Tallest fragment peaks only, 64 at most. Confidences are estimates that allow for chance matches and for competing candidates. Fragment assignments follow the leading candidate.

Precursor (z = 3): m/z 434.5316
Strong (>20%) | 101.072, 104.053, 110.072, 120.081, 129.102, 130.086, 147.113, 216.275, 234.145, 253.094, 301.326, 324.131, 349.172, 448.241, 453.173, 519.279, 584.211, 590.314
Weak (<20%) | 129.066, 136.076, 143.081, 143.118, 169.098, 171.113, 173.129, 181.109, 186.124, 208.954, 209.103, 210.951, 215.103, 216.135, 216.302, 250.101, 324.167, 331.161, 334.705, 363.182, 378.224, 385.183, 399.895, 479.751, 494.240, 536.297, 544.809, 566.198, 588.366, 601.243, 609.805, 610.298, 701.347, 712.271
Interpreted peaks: 453.17 [b4], 234.15 [y2], 129.10 [y1-H2O], 349.17 [y3], 104.05 [imm. M], 324.13 [b3], 253.09 [b2], 584.21 [b5], 590.31 [y6], 147.11 [y1], 519.28 [y5], 101.07 [imm. Q], 110.07 [imm. H], 130.09 [y1-NH3], 448.24 [y4], 701.35 [y7-NH3], 216.14 [y2-H2O], 712.27 [b6], 143.08 [int. AA], 331.16 [y3-H2O], 171.11 [int. AV], 143.12 [int. AV-CO], 209.10 [int. HA], 215.10 [int. VD], 181.11 [int. HA-CO], 566.20 [b5-H2O]
Candidate peptides:
* DHAEMQAAVDSK (99%)
Precursor error: +0.9 ppm | Intensity explained: 64% | Protein: Disabled homolog 2-interacting protein (Dab2ip, Q3UHC7) | Location: 1116-1127 | Species: Mus musculus | Observed mass: 1300.573 Da

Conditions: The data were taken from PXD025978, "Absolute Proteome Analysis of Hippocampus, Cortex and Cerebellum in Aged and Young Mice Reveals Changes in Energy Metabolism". In terms of species, the sample is from Mus musculus. The sample: strain: C57BL/10J; extract: SDS lysate, MED FASP LysC and trypsin digest. The proteins were cleaved with trypsin. Fragmentation was carried out by HCD, with Q Exactive HF as the instrument.